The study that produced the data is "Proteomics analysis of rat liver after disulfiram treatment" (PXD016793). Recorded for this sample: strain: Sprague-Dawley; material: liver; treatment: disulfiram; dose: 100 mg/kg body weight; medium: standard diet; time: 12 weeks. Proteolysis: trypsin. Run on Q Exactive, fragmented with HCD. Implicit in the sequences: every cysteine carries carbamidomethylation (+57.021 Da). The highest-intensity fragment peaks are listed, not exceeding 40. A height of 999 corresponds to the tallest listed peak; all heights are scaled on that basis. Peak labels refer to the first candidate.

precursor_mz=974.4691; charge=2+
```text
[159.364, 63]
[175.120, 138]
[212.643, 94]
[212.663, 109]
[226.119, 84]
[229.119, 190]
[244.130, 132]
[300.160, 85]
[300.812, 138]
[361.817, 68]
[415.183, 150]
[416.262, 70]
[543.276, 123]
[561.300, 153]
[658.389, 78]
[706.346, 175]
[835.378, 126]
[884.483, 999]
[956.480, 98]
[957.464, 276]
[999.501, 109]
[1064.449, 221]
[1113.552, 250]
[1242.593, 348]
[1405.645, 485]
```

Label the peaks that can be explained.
[(175.120, "y1+"), (229.119, "b2+"), (244.130, "int DK"), (300.160, "b3+"), (415.183, "b4+"), (416.262, "y3+"), (543.276, "b5+"), (658.389, "y5+"), (706.346, "b6+"), (835.378, "b7+"), (884.483, "y7+"), (999.501, "y8+"), (1064.449, "b9+"), (1113.552, "y9+"), (1242.593, "y10+"), (1405.645, "y11+")]

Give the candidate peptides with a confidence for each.
LDADKYENDPELEQIR [near certain, 99%]

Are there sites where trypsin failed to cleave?
1 altogether: after K5.

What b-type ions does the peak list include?
b2, b3, b4, b5, b6, b7 and b9.

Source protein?
Acireductone dioxygenase (Adi1, Q562C9), residues 41 to 56.